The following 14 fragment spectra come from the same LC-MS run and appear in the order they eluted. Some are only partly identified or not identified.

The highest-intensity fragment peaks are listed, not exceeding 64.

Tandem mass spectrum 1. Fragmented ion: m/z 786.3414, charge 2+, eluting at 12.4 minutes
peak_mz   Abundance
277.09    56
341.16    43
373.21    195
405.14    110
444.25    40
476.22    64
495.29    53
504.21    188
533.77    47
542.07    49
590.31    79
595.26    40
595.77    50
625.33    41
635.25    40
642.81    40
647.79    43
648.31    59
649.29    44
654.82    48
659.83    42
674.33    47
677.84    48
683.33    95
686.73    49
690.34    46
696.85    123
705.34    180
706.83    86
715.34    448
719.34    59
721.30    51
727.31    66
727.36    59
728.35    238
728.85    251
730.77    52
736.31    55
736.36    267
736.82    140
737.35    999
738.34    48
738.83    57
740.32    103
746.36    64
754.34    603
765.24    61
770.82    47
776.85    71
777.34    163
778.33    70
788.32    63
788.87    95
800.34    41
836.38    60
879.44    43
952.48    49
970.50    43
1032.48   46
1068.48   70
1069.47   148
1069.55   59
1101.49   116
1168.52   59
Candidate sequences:
1. M(+15.99)EQVSSRPTS(+79.97)PEK, 40%
2. none of these, 60%
Annotation: 277.09 is b2, 373.21 is y3, 405.14 is b3, 476.22 is a4, 504.21 is b4, 648.31 is y11++, 737.35 is precursor-H3PO4++, 754.34 is precursor-CH4SO++, 777.34 is precursor-H2O++, 970.50 is y9-H3PO4, 1032.48 is b9, 1068.48 is y9, 1069.55 is y10-H3PO4, 1101.49 is b10-H3PO4

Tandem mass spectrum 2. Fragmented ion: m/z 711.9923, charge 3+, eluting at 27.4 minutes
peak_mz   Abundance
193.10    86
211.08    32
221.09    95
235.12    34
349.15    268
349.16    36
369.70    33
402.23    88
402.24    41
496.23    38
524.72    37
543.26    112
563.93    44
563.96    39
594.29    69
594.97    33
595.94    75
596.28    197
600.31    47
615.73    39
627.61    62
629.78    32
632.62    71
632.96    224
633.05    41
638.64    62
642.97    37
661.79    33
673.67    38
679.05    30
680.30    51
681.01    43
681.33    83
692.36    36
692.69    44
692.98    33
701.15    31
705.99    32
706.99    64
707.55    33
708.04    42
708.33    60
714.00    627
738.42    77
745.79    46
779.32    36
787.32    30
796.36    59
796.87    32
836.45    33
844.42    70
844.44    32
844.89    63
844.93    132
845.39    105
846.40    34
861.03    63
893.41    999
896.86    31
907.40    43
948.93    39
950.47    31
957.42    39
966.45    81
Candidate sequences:
1. GYQPPNPHPGPSS(+79.97)PPAAPASK, 50%
2. GYQPPNPHPGPS(+79.97)SPPAAPASK, 15%
3. none of these, 35%
The doubt is over which residue is modified.
Annotation (first sequence): 193.10 is a2, 221.09 is b2, 349.15 is b3, 349.16 is internal NPH, 402.24 is y4, 543.26 is b5, 692.98 is y20+++, 705.99 is precursor-H2O+++, 738.42 is y8, 787.32 is b15-NH3++, 796.36 is y16++, 844.44 is y18-H3PO4++, 844.89 is y17++, 845.39 is y17++ 13C, 893.41 is y18++, 948.93 is y19-NH3++

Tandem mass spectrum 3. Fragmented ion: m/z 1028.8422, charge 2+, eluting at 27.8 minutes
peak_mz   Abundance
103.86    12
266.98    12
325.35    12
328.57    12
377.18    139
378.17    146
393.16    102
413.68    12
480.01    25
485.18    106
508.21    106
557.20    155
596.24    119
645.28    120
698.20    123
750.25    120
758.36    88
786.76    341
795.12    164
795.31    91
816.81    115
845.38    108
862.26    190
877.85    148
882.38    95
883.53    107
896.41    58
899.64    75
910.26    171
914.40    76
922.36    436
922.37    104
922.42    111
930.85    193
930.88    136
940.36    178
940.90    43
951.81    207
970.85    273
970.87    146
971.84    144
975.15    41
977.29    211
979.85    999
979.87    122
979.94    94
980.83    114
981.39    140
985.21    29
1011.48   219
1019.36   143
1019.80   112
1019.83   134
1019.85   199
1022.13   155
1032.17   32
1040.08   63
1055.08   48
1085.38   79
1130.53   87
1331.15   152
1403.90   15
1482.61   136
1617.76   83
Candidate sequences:
1. DLTHS(+79.97)DS(+79.97)ES(+79.97)SLHMSDR, 30%
2. DLT(+79.97)HS(+79.97)DSES(+79.97)SLHMSDR, 25%
3. DLT(+79.97)HSDS(+79.97)ES(+79.97)SLHMSDR, 5%
4. none of these, 40%
The doubt is over which residue is modified.
Annotation (first sequence): 377.18 is y3, 508.21 is y4, 645.28 is y5, 758.36 is y6, 845.38 is y7, 914.40 is y8-H3PO4, 922.36 is y15-H3PO4++, 979.85 is precursor-H3PO4++, 1019.83 is precursor-H2O++

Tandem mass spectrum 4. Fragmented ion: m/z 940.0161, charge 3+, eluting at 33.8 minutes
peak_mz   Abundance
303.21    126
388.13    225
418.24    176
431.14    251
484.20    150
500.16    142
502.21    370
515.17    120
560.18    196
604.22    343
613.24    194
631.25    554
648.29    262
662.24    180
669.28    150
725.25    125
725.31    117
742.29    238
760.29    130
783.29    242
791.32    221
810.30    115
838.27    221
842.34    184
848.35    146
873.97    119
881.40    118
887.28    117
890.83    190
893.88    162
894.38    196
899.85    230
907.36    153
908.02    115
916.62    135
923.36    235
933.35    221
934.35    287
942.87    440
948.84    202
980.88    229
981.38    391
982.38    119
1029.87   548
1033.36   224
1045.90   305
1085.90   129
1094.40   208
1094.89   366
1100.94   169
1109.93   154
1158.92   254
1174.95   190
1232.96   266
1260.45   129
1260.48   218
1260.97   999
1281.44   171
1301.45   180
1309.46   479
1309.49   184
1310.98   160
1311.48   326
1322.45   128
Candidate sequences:
1. SIGDEEEYDTDEIDSSSMS(+79.97)DDDRK, 85%
2. SIGDEEEYDTDEIDSSS(+79.97)MSDDDRK, 10%
The doubt is over which residue is modified.
From protein: TBC1 domain family member 23 (TBC1D23, Q9NUY8); Residues: 553-576; Order not shown by the fragments: S1-I2, G3-E5, T10-I13, S17-S19, R23-K24
Annotation (first sequence): 303.21 is y2, 388.13 is internal EEE, 418.24 is y3, 431.14 is internal GDEE, 484.20 is b5-H2O, 502.21 is b5, 604.22 is y10++, 613.24 is b6-H2O, 631.25 is b6, 648.29 is y5, 669.28 is y12-H3PO4++, 742.29 is b7-H2O, 760.29 is b7, 791.32 is y14-H3PO4++, 848.35 is y7-H3PO4, 890.83 is y15++, 907.36 is precursor-H3PO4+++, 923.36 is b8, 980.88 is y17-H3PO4++, 981.38 is y17-H3PO4++ 13C, 1029.87 is y17++, 1033.36 is y8, 1094.40 is y18++, 1109.93 is y19-H3PO4++, 1158.92 is y19++, 1260.48 is y22-H3PO4++, 1309.46 is y22++, 1322.45 is y11

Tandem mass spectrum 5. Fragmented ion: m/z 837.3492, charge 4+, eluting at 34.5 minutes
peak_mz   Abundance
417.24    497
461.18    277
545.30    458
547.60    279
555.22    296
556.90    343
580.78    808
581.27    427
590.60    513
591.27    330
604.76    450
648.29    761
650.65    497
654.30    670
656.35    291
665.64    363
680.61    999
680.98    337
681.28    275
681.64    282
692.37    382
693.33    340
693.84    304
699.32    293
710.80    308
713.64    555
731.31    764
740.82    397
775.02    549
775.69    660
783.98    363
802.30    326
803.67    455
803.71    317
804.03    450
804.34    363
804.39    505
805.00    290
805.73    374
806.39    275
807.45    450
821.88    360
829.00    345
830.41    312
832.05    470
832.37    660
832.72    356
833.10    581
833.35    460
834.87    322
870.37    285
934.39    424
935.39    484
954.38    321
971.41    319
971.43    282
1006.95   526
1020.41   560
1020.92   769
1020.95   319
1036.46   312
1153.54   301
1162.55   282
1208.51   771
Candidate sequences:
1. RPPFNPHGGAEPGADS(+79.97)AEGDVGDGDGDFGAGVNK, 90%
From protein: Matrix metalloproteinase-15 (MMP15, P51511); Residues: 574-607; Order not shown by the fragments: R1-E11, P12-A14, D15-E18, G19-D20, G22-D23, G24-D27, G29-A30, G31-K34
Annotation: 417.24 is y4, 545.30 is y6, 580.78 is b11++, 604.76 is y13++, 654.30 is y14++, 680.61 is b20+++, 692.37 is y7, 693.33 is b14++, 713.64 is b21+++, 731.31 is y16-H2O++, 833.10 is precursor-NH3++++, 833.35 is precursor-NH3++++ 13C, 934.39 is b18++, 954.38 is b19-NH3++, 971.43 is b20-H3PO4++, 1020.41 is b20++, 1020.92 is b20++ 13C, 1020.95 is b21-H3PO4++, 1036.46 is y11, 1208.51 is y13

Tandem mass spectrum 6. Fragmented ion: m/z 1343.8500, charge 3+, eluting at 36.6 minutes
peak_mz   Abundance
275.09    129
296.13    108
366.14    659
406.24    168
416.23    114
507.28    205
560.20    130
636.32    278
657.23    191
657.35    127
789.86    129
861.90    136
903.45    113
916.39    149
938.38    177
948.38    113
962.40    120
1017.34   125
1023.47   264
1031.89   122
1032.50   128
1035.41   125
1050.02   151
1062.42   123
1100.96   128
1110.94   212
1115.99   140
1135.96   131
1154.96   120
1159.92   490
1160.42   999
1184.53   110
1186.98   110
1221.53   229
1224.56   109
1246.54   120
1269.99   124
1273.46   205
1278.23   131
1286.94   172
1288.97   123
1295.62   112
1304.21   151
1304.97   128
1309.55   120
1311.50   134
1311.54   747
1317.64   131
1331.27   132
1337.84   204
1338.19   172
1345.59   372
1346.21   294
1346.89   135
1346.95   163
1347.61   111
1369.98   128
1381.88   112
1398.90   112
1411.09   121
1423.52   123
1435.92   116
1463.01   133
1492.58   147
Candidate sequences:
1. TINNQHSVESQDN(+0.98)DQPDYDS(+79.97)VASDEDT(+79.97)DLETTASK, 25%
2. TINNQHSVESQDNDQPDYDSVAS(+79.97)DEDT(+79.97)DLETTASK picked at isotope +1, 15%
3. TINNQHSVESQDNDQ(+0.98)PDYDS(+79.97)VASDEDT(+79.97)DLETTASK, 10%
4. TINNQHSVESQ(+0.98)DNDQPDYDS(+79.97)VASDEDT(+79.97)DLETTASK, 5%
5. none of these, 45%
Annotation (first sequence): 507.28 is y5, 636.32 is y6, 962.40 is b17++, 1023.47 is b9, 1035.41 is b18-NH3++, 1110.94 is y20-H3PO4++, 1135.96 is b20-H3PO4++, 1159.92 is y20++, 1160.42 is y20++ 13C, 1269.99 is b22++, 1337.84 is precursor-H2O+++

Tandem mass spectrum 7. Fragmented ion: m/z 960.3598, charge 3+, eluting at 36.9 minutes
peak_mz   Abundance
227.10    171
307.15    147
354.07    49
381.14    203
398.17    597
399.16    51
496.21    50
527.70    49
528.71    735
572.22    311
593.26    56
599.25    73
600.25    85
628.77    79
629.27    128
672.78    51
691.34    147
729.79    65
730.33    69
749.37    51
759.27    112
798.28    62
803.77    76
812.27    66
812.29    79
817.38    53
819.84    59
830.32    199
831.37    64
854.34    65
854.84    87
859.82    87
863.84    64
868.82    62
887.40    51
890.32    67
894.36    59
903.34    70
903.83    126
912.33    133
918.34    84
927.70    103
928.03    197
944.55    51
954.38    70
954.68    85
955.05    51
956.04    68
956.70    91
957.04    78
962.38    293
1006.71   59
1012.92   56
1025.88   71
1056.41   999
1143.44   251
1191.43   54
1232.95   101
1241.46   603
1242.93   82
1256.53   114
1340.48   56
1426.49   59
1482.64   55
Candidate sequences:
1. GNPEPPVSGEM(+15.99)DDN(+0.98)S(+79.97)LSPEAC(+57.02)YEC(+57.02)K, 65%
2. GNPEPPVS(+79.97)GEM(+15.99)DDNSLSPEAC(+57.02)YEC(+57.02)K picked at isotope +1, 20%
3. GNPEPPVSGEM(+15.99)DDNS(+79.97)LSPEAC(+57.02)YEC(+57.02)K picked at isotope +1, 5%
From protein: Fibrillin-1 (FBN1, P35555); Residues: 2695-2719
Annotation (first sequence): 227.10 is internal PE, 307.15 is y2, 381.14 is b4-NH3, 398.17 is b4, 528.71 is y8++, 572.22 is y9++, 599.25 is y4, 628.77 is y10++, 691.34 is b7, 759.27 is y5, 817.38 is b9-H2O, 830.32 is y6, 903.34 is y23+++, 927.70 is precursor-H3PO4+++, 928.03 is precursor-H3PO4+++ 13C, 954.68 is precursor-NH3+++, 1056.41 is y8, 1143.44 is y9, 1232.95 is y21-NH3++, 1241.46 is y21++, 1256.53 is y10

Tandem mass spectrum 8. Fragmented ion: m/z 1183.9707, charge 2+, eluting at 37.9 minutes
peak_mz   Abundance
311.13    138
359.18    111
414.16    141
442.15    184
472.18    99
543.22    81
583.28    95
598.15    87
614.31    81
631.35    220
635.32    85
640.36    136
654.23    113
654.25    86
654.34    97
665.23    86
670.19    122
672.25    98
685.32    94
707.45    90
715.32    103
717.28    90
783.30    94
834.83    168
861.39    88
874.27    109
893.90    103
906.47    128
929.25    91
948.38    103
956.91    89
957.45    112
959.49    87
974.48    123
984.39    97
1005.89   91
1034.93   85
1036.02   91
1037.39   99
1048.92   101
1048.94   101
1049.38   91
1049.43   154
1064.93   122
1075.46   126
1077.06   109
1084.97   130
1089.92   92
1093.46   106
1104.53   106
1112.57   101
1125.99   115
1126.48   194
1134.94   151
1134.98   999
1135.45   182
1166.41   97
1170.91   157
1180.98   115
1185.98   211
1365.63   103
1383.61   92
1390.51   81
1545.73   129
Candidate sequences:
1. TAWSDEES(+79.97)DYEIDDRDVNK, 45%
2. TAWS(+79.97)DEESDYEIDDRDVNK, 30%
3. T(+79.97)AWSDEESDYEIDDRDVNK, 10%
The doubt is over which residue is modified.
From protein: La-related protein 1 (LARP1, Q6PKG0); Residues: 624-642
Annotation (first sequence): 359.18 is b3, 543.22 is b5-H2O, 631.35 is y5, 672.25 is b6-H2O, 861.39 is y7, 957.45 is y8-NH3, 974.48 is y8, 1048.94 is y17-H3PO4++, 1049.43 is y17-H3PO4++ 13C, 1134.98 is precursor-H3PO4++, 1166.41 is b10-H3PO4

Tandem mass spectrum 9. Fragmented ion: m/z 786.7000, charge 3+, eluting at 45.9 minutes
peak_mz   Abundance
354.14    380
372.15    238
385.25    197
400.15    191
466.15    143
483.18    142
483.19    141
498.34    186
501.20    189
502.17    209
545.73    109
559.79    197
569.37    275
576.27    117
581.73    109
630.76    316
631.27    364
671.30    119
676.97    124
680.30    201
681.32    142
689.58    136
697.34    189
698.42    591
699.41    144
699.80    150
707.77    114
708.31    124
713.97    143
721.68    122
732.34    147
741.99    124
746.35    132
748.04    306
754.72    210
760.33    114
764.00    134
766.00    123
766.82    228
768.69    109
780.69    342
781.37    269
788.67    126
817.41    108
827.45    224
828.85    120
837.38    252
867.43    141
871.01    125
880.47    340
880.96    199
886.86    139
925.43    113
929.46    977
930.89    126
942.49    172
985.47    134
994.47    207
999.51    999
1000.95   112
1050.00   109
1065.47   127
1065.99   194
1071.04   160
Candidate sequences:
1. ENQEPLRS(+79.97)PEVGDEEALRPL, 99%
From protein: Nestin (NES, P48681); Residues: 673-692; Order not shown by the fragments: E1-Q3, P5-R7, S8-E10, P19-L20
Annotation: 354.14 is b3-H2O, 372.15 is b3, 385.25 is y3, 483.18 is b4-H2O, 498.34 is y4, 501.20 is b4, 569.37 is y5, 630.76 is b10++, 631.27 is b10++ 13C, 671.30 is b11-H2O++, 680.30 is b11++, 697.34 is y13-H3PO4++, 698.42 is y6, 699.80 is b12-H2O++, 746.35 is y13++, 760.33 is internal PLRS(+79.97)PE, 780.69 is precursor-H2O+++, 827.45 is y7, 867.43 is b7, 880.47 is y16-H3PO4++, 886.86 is b15-NH3++, 929.46 is y16++, 930.89 is b16++, 942.49 is y8, 985.47 is y17-NH3++, 999.51 is y9, 1065.47 is b18++

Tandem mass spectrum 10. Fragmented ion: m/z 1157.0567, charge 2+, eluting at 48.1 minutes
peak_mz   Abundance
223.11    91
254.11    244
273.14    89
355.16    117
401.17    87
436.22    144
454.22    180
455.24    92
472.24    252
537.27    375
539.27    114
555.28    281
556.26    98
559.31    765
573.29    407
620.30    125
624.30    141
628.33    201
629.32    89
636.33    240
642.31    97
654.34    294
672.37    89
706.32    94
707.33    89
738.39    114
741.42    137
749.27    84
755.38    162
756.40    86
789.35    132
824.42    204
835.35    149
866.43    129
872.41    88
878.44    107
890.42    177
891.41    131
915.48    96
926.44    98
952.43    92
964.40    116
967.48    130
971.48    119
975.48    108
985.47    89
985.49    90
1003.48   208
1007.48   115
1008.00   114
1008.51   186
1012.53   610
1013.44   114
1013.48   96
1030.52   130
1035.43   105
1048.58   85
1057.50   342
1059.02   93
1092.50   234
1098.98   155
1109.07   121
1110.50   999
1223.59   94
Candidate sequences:
1. SLPSSTVTSETLPSSLS(+79.97)PSVEK, 90%
From protein: Disks large homolog 1 (DLG1, Q12959); Residues: 86-107; Order not shown by the fragments: S1-S5, V7-T11, S14-S17, P18-K22
Annotation: 454.22 is b5-H2O, 472.24 is b5, 555.28 is b6-H2O, 559.31 is y5, 573.29 is b6, 628.33 is y6-H3PO4, 654.34 is b7-H2O, 755.38 is b8-H2O, 915.48 is y9-H3PO4, 971.48 is b10-H2O, 1008.00 is y20-H3PO4++, 1012.53 is y10-H3PO4, 1013.44 is y9, 1092.50 is y10-H2O, 1110.50 is y10, 1223.59 is y11

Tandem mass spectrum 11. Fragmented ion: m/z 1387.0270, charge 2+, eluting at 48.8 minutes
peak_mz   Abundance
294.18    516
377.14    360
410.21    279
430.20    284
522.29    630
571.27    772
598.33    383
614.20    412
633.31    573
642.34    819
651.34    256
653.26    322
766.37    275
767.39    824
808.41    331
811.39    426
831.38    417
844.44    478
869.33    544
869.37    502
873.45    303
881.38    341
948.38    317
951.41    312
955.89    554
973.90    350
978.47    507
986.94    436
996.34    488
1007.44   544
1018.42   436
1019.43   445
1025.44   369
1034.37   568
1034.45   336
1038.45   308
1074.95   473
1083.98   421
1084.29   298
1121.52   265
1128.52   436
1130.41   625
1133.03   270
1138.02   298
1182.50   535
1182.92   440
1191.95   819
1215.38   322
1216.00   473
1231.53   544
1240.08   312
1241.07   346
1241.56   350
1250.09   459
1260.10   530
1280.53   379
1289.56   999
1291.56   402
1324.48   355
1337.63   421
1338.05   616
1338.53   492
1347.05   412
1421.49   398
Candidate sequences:
1. NTVDLVTTC(+57.02)HIHS(+79.97)S(+79.97)S(+79.97)DDEIDFK, 65%
2. NTVDLVTT(+79.97)C(+57.02)HIHS(+79.97)SS(+79.97)DDEIDFK, 10%
3. NTVDLVTT(+79.97)C(+57.02)HIHS(+79.97)S(+79.97)SDDEIDFK, 5%
4. none of these, 20%
The doubt is over which residue is modified.
Annotation (first sequence): 294.18 is y2, 430.20 is b4, 522.29 is y4, 633.31 is y5-H2O, 642.34 is b6, 651.34 is y5, 766.37 is y6, 844.44 is b8, 881.38 is y7, 1182.92 is b19++, 1215.38 is y9, 1338.05 is precursor-H3PO4++, 1421.49 is y11-H3PO4

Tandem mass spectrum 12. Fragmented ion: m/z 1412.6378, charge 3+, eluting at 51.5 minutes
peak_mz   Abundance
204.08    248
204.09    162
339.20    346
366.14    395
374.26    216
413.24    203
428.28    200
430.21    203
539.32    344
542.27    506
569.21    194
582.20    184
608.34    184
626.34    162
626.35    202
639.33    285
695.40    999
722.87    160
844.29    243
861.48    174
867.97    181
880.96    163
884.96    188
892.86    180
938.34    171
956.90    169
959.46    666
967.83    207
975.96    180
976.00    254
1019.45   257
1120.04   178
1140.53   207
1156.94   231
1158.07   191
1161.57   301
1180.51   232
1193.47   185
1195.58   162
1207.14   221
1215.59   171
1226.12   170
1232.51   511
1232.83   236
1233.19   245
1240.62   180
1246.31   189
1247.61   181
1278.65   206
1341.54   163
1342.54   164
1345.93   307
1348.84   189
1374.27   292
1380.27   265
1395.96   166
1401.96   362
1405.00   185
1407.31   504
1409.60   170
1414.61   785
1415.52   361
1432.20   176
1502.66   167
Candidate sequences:
1. VTPLQSPIDKPSDSLSIGN(+0.98)GDNSQQISNS(+79.97)DTPS(+79.97)PPPGLSK, 40%
2. none of these, 60%
Annotation: 539.32 is b5, 608.34 is b6-H2O, 626.35 is b6, 695.40 is y7, 861.48 is y9-H3PO4, 956.90 is y17++, 959.46 is y9, 976.00 is b19++, 1180.51 is y23-H3PO4++, 1342.54 is y12, 1345.93 is y38+++

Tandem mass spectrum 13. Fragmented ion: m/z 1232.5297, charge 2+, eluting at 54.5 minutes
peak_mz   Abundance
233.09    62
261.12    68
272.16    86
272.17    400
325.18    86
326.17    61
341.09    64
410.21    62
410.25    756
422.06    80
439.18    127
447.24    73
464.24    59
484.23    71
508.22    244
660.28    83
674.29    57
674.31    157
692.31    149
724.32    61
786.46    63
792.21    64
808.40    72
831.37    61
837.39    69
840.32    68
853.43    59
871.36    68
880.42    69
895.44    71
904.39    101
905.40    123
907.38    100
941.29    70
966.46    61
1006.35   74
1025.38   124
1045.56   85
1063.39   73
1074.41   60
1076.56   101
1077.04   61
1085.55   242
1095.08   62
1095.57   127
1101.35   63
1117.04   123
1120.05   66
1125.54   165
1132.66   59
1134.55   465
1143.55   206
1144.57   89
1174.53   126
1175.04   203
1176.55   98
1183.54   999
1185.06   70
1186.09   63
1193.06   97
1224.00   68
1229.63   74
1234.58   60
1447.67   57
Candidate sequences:
1. GRLT(+79.97)PSPDIIVLS(+79.97)DNEASS(+79.97)PR, 60%
2. GRLT(+79.97)PSPDIIVLSDNEAS(+79.97)S(+79.97)PR, 15%
3. none of these, 25%
The doubt is over which residue is modified.
Annotation (first sequence): 272.17 is y2, 326.17 is internal PDI, 410.25 is b4-H3PO4, 439.18 is y3, 508.22 is b4, 674.31 is b6-H2O, 692.31 is b6, 840.32 is y7, 904.39 is b8, 1183.54 is precursor-H3PO4++, 1224.00 is precursor-NH3++, 1229.63 is b11

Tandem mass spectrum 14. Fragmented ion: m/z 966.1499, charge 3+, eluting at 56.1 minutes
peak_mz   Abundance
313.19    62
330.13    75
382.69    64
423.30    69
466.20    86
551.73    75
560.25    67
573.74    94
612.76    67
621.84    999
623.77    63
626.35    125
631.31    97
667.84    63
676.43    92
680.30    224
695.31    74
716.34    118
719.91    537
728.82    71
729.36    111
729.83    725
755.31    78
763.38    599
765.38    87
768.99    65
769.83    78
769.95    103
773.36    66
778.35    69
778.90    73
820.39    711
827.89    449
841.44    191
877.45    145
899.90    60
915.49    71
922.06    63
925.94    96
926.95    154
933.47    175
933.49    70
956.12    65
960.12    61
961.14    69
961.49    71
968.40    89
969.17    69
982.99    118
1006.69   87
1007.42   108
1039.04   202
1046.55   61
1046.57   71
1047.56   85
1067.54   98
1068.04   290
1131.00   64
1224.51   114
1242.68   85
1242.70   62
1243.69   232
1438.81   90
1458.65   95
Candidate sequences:
1. DSDKPET(+79.97)PPVVNVPVPVLIGPISGM(+15.99)SR, 60%
2. DS(+79.97)DKPETPPVVNVPVPVLIGPISGM(+15.99)SR, 25%
The doubt is over which residue is modified.
From protein: Protein MON2 homolog (MON2, Q7Z3U7); Residues: 1181-1207
Annotation (first sequence): 313.19 is internal VVN, 423.30 is internal PVLI, 466.20 is y4, 573.74 is b10++, 621.84 is y12++, 631.31 is b12-H3PO4++, 680.30 is b12++, 719.91 is y14++, 729.36 is b14-H3PO4++, 729.83 is b13++, 755.31 is b7-H3PO4, 763.38 is y7, 769.83 is b14-NH3++, 778.35 is b14++, 778.90 is b15-H3PO4++, 820.39 is y8, 827.89 is b15++, 915.49 is y9-H2O, 925.94 is b17++, 933.49 is y9, 1039.04 is b19++, 1046.57 is y10, 1067.54 is b20++, 1242.68 is y12, 1438.81 is y14, 1458.65 is b13

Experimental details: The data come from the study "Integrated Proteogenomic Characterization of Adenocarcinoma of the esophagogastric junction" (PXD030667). Organism: Homo sapiens. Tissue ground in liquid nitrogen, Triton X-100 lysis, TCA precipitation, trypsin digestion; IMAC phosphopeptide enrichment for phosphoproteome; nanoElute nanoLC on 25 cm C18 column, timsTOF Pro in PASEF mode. Enzymatic digestion was performed using trypsin.